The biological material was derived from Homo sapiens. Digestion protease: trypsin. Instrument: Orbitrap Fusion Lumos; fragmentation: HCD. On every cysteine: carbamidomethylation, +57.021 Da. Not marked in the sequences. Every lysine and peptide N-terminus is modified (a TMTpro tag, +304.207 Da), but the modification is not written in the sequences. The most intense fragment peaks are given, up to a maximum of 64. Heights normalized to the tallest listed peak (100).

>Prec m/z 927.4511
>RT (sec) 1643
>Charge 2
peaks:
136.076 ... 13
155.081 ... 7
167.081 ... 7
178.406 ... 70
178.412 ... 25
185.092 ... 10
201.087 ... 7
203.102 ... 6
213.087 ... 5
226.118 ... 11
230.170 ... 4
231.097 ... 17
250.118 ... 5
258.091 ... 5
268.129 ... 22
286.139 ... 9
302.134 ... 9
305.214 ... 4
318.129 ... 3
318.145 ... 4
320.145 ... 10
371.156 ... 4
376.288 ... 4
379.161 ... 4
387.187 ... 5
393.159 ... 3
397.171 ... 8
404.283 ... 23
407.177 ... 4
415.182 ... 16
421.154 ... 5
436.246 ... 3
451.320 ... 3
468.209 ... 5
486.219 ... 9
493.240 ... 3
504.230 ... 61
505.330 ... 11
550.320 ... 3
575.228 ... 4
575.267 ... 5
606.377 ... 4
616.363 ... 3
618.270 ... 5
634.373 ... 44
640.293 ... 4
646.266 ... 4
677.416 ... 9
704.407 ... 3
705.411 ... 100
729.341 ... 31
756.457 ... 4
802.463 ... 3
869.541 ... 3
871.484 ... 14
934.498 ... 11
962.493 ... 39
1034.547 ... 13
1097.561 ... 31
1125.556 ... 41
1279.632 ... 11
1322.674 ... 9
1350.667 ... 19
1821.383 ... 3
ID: VTEAPCYPGAPSTEA
Assignment confidence: 0.99
Mods: only the fixed ones
Matched intensity: 77%
Bond coverage: 11 of 14
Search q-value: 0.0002
Organism: Homo sapiens
Interpreted peaks:
705.411	b4
504.230	y5
634.373	b3
1125.556	b7
962.493	b6
1097.561	a7
729.341	y8
404.283	b1
268.129	internal PST-H2O
1350.667	b10
231.097	internal TE
415.182	internal PSTE
136.076	immonium Y
226.118	internal PGA
1279.632	b9
934.498	a6
505.330	b2
320.145	y3
185.092	internal PS
286.139	internal PST
1322.674	a10
486.219	y5-H2O
302.134	y3-H2O
677.416	a4
167.081	internal PS-H2O
155.081	internal PG
201.087	y2-H2O
203.102	internal TE-CO
421.154	internal PCY
575.267	y6
258.091	internal PC
213.087	internal TE-H2O
646.266	internal PCYPGA
606.377	a3
305.214	tag ion
575.228	internal PCYPG
376.288	a1
407.177	y4
318.145	internal YPG
802.463	b5
318.129	internal STE
616.363	b3-H2O